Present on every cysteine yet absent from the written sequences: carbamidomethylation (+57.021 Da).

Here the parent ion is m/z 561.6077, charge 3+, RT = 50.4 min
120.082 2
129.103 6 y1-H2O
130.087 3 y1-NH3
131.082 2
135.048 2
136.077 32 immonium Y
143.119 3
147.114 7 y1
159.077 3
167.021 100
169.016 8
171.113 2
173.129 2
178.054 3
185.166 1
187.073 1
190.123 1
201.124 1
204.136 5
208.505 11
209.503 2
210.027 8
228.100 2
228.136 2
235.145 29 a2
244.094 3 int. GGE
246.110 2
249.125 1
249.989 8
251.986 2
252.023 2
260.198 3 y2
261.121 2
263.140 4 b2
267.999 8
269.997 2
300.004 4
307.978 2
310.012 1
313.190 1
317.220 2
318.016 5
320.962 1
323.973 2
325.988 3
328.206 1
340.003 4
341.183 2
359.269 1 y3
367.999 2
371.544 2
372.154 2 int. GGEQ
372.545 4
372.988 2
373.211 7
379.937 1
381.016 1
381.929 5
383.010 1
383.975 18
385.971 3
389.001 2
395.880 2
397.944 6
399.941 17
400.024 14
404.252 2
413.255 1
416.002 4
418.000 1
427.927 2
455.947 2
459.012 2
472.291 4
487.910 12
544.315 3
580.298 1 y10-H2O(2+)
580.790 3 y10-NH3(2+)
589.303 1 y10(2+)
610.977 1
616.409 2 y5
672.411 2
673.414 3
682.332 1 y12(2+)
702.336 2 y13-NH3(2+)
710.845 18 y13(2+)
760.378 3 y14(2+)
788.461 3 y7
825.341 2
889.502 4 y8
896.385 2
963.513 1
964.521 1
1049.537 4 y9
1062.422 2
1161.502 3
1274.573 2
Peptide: YVGGEQCTGDKEVLK (0.99)
Mods: only the fixed ones
Calculated mass: 1681.7981 Da
Matched intensity: 27%
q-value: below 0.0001

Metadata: The proteins were cleaved with trypsin. Instrument used: Q Exactive.